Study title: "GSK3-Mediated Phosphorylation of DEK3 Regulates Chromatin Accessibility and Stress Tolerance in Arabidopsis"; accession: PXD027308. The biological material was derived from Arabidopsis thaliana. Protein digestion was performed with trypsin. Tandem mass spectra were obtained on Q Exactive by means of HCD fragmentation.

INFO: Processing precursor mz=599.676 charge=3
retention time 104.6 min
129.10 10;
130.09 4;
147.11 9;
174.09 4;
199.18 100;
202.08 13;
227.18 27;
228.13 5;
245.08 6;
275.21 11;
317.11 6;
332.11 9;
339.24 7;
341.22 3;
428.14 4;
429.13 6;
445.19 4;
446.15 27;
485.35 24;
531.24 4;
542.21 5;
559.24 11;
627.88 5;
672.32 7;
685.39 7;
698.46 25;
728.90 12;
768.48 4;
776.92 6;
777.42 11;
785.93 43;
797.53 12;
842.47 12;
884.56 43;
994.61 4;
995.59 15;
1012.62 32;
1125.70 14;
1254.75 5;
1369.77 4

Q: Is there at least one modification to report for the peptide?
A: The answer is no.

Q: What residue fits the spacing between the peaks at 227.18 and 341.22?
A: Measured gap 114.04 versus residue mass 114.04: a match to asparagine (N).

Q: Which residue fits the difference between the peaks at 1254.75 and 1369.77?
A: The gap equals 115.02 and corresponds to aspartate (D), which has a residue mass of 115.03.

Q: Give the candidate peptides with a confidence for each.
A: IINSDEIQSVVNPIKK
P(correct): 0.99

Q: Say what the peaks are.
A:
| m/z | ion |
|---|---|
| 129.10 | y1-H2O |
| 130.09 | y1-NH3 |
| 147.11 | y1 |
| 174.09 | internal NS-CO |
| 199.18 | a2 |
| 202.08 | internal NS |
| 227.18 | b2 |
| 228.13 | internal IN |
| 245.08 | internal DE |
| 275.21 | y2 |
| 317.11 | internal NSD |
| 332.11 | internal SDE |
| 339.24 | internal PIK |
| 341.22 | b3 |
| 445.19 | internal SDEI |
| 446.15 | internal NSDE |
| 485.35 | y4 |
| 627.88 | y11++ |
| 672.32 | b6 |
| 685.39 | y12++ |
| 698.46 | y6 |
| 728.90 | y13++ |
| 776.92 | y14-H2O++ |
| 777.42 | y14-NH3++ |
| 785.93 | y14++ |
| 797.53 | y7 |
| 842.47 | y15++ |
| 884.56 | y8 |
| 994.61 | y9-H2O |
| 995.59 | y9-NH3 |
| 1012.62 | y9 |
| 1125.70 | y10 |
| 1254.75 | y11 |
| 1369.77 | y12 |

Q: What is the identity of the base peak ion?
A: m/z 199.18 is assigned as a2, that is, the first 2 residues (II), charge 1+, minus CO.

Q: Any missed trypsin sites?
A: Yes, 1; the enzyme did not cut after K15.

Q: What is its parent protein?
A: Large ribosomal subunit protein uL4z (RPL4A, Q9SF40), residues 298 to 313 (other genes whose proteins hold it: 3).

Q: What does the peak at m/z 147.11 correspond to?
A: The identity of the m/z 147.11 peak is y1: the last residue (K), charge 1+.